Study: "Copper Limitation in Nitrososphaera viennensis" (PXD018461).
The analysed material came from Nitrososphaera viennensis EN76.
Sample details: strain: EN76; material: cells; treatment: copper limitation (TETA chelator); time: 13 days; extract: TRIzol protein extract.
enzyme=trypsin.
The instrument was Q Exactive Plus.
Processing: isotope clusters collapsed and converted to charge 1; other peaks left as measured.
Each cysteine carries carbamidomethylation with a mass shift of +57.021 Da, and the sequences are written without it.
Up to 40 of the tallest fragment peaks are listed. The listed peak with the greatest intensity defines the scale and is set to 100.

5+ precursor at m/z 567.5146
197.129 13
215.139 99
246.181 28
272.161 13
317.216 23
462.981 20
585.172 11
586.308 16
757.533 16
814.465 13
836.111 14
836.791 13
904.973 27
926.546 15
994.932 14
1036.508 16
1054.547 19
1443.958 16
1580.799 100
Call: ITISAIKADIGGIGGHTRPSDELVDAVK
Conf.: uncertain, 60%
Runners-up: other (uncertain, 40%)
Neutral mass: 2832.537 Da
Ions assigned:
197.129 13 = b2-H2O
215.139 99 = b2
246.181 28 = y2
272.161 13 = int ISA
317.216 23 = y3
462.981 20 = unassigned
585.172 11 = unassigned
586.308 16 = unassigned
757.533 16 = unassigned
814.465 13 = unassigned
836.111 14 = y25+++
836.791 13 = unassigned
904.973 27 = unassigned
926.546 15 = unassigned
994.932 14 = unassigned
1036.508 16 = unassigned
1054.547 19 = y10-H2O
1443.958 16 = unassigned
1580.799 100 = y15